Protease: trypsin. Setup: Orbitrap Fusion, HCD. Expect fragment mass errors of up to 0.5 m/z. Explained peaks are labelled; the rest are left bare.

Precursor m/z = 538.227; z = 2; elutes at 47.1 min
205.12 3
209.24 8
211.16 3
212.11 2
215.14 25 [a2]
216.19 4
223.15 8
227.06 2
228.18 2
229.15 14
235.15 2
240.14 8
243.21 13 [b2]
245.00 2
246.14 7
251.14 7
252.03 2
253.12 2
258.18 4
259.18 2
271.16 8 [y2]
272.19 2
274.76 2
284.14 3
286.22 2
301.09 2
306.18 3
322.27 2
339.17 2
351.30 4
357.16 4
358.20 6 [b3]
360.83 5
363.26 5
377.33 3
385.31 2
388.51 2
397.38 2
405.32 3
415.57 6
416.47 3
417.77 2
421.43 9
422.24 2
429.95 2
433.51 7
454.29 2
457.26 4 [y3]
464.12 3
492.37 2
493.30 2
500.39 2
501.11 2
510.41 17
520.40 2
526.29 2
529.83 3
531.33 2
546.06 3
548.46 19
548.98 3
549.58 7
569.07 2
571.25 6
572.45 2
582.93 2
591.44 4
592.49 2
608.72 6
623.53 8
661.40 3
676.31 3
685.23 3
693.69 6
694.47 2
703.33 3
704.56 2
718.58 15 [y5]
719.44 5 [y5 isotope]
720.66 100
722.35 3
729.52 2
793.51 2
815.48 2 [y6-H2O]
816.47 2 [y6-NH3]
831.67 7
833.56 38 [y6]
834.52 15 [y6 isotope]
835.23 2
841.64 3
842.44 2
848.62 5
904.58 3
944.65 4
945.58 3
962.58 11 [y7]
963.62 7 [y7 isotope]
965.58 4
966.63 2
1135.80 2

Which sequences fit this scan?
LEDFNWDH - 99%

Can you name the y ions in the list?
y2, y3, y5, y6 and y7.